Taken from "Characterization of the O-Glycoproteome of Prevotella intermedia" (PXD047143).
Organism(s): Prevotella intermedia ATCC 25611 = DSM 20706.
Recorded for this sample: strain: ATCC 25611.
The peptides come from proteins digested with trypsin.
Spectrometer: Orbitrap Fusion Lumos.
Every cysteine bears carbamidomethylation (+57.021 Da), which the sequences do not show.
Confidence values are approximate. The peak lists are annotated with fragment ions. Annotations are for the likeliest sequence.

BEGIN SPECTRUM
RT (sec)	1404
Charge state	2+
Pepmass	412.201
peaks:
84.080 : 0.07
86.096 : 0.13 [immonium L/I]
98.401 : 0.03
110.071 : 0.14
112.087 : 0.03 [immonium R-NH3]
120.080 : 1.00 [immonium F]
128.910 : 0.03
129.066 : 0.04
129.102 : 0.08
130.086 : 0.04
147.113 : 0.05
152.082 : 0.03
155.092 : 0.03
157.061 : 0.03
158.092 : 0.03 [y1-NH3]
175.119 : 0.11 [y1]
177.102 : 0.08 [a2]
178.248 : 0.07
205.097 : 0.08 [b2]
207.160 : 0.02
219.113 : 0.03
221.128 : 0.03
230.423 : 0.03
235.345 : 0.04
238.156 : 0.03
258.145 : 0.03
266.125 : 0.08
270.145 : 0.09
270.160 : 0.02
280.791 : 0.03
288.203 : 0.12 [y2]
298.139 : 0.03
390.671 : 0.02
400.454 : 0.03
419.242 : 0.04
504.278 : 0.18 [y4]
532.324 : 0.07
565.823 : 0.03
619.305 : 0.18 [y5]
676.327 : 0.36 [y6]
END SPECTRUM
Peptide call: FGDSEIR
Confidence: 0.99
Mods: none; Molecular formula: C35H54N10O13; Monoisotopic mass: 822.3872 Da; Intensity explained: 65%; Bond coverage: 5 of 6; Neutral mass: 822.387 Da